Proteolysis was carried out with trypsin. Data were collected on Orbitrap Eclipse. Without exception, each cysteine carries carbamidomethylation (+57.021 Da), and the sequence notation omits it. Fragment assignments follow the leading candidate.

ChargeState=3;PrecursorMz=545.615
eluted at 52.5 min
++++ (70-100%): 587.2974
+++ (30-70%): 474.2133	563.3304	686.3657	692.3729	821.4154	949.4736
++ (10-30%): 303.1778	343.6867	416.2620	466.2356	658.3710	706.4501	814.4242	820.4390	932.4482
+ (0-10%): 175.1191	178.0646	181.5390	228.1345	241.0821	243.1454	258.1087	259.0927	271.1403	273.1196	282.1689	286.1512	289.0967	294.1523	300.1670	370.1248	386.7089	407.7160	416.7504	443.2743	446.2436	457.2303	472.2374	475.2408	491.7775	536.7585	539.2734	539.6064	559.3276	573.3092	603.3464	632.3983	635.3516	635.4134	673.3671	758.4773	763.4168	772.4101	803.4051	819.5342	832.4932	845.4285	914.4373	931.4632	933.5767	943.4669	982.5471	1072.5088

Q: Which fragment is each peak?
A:
| m/z | ion |
|---|---|
| 175.1191 | y1 |
| 303.1778 | y2 |
| 416.2620 | y3 |
| 563.3304 | y4 |
| 282.1689 | y4++ |
| 692.3729 | y5 |
| 821.4154 | y6 |
| 949.4736 | y7 |
| 475.2408 | y7++ |
| 474.2133 | b4 |
| 587.2974 | b5 |
| 294.1523 | b5++ |
| 686.3657 | b6 |
| 343.6867 | b6++ |
| 814.4242 | b7 |
| 407.7160 | b7++ |
| 943.4669 | b8 |
| 472.2374 | b8++ |
| 1072.5088 | b9 |
| 536.7585 | b9++ |
| 286.1512 | y2-NH3 |
| 803.4051 | y6-H2O |
| 931.4632 | y7-H2O |
| 932.4482 | y7-NH3 |
| 466.2356 | y7-H2O++ |
| 658.3710 | a6 |
| 228.1345 | int(VQ) |
| 241.0821 | int(EE-H2O) |
| 258.1087 | int(QE) |
| 259.0927 | int(EE) |

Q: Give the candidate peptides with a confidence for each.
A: RAMDLVQEEFLQR
Chance of being right: 0.99
Competing matches: none close

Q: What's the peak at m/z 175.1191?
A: That's y1 at m/z 175.1191, in other words the last residue (R), charge 1+.

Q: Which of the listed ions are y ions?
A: y1, y2, y3, y4, y5, y6 and y7.

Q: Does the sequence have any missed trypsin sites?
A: After R1; 1 in total.

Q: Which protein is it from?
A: MYG1 exonuclease (MYG1, Q9HB07), residues 219 to 231.